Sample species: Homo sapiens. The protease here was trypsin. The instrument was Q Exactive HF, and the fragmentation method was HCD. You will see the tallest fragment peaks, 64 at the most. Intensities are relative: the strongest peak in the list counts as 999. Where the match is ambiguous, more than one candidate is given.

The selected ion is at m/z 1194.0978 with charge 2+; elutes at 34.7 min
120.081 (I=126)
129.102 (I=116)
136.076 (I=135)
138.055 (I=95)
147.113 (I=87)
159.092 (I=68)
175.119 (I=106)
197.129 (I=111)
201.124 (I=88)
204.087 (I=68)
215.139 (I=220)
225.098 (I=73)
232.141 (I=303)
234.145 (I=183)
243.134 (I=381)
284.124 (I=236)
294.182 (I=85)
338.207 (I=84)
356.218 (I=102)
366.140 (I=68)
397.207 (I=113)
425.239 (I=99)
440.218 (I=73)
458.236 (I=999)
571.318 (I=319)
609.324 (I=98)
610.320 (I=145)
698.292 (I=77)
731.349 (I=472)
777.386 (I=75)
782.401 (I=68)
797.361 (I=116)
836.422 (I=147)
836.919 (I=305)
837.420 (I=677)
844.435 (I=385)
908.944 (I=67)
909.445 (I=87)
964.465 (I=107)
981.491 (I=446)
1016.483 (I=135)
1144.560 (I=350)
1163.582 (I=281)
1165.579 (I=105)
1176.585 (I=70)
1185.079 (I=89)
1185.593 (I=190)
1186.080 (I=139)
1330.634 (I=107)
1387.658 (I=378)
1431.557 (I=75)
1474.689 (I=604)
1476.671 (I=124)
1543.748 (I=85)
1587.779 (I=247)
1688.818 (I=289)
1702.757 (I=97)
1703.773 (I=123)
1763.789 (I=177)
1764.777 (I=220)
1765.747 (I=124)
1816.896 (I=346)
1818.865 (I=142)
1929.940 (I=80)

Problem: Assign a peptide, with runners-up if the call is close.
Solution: ELLSQGATLSGWYHLC[+57.0215]LPEGR
Certainty: 99%
Lower-ranked matches: nothing close

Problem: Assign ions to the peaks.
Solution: 136.08 = immonium Y, 159.09 = immonium W, 175.12 = y1, 201.12 = int LS, 215.14 = a2, 232.14 = y2, 243.13 = b2, 284.12 = int PEG, 338.21 = b3-H2O, 356.22 = b3, 397.21 = int LPEG, 425.24 = b4-H2O, 440.22 = y4-H2O, 458.24 = y4, 610.32 = b6-H2O, 731.35 = y6, 782.40 = b8-H2O, 844.44 = y7, 908.94 = b16(2+), 909.45 = b16(2+) isotope, 964.47 = y8-NH3, 981.49 = y8, 1016.48 = y18(2+), 1144.56 = y9, 1185.08 = precursor-H2O(2+), 1185.59 = precursor-NH3(2+), 1330.63 = y10, 1387.66 = y11, 1474.69 = y12, 1543.75 = b14, 1587.78 = y13, 1688.82 = y14, 1929.94 = b17

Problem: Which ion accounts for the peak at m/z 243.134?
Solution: m/z 243.134 is labelled b2, which refers to the first 2 residues (EL), charge 1+.

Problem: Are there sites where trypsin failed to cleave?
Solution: No missed cleavages.